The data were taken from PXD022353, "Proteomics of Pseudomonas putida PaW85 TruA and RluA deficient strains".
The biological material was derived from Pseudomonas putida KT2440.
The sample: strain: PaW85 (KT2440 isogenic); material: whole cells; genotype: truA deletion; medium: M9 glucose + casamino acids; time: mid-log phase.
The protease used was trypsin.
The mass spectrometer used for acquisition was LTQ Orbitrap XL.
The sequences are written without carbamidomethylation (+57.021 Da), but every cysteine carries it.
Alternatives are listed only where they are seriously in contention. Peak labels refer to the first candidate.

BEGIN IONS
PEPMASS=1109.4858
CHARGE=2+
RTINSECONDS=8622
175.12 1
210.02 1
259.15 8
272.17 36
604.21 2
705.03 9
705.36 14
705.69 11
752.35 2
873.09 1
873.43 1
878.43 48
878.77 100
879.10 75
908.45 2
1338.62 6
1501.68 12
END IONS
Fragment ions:
| m/z | ion |
|---|---|
| 175.12 | y1 |
| 272.17 | y2 |
| 752.35 | y6 |
| 908.45 | y8 |
| 1338.62 | y12 |
| 1501.68 | y13 |
| 604.21 | b5 |
Proposed sequence: ADECQIYTDVDGVYTTDPR (prob. 0.90)
Calculated monoisotopic mass: 2216.9532 Da
Matched intensity: 19%
Backbone bonds with an ion: 7 of 18
Protein: Aspartate kinase (PP_4473, Q88EI9)
Taxon: Pseudomonas putida
Residues the ladder does not order: A1-Q5, T8-D11, G12-V13, Y14-D17